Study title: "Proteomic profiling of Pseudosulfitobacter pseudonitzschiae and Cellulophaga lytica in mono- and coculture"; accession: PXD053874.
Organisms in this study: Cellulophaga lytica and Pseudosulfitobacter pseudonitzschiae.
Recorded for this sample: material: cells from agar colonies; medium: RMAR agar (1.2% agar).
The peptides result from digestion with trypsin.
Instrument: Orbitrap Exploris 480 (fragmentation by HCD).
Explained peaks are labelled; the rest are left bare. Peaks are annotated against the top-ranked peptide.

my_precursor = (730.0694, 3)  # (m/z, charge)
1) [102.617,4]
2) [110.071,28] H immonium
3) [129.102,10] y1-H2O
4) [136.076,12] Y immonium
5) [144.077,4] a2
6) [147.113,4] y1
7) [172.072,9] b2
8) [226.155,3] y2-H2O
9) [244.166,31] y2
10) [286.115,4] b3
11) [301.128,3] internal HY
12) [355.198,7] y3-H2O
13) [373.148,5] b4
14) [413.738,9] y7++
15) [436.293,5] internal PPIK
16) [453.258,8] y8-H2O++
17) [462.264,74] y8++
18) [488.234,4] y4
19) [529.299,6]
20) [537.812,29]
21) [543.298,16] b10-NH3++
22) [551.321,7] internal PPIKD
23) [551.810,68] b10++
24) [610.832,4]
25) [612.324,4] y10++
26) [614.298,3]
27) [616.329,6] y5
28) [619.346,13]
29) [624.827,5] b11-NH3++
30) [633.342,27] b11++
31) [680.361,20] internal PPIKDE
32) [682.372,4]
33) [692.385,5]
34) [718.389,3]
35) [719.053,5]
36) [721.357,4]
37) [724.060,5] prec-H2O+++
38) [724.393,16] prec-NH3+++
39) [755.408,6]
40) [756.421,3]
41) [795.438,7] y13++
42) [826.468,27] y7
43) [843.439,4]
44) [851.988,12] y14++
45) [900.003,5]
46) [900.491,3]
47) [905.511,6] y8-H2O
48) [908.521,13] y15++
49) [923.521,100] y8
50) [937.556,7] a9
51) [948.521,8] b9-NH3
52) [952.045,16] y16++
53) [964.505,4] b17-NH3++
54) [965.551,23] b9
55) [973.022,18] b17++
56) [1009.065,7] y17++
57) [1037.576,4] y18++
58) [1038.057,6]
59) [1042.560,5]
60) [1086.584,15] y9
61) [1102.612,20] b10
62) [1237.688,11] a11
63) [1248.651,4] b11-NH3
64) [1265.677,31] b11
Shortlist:
  NGNSILRPIHYPPIKDEPK (confidence 99%)
Monoisotopic mass: 2187.1800 Da
Bonds covered: 14 of 18
Protein match: 2OG-Fe(II) oxygenase (Celly_2923, F0RC76)
Precursor neutral mass: 2187.186 Da
Order taken from the database: R7-I9, P13-I14, D16-E17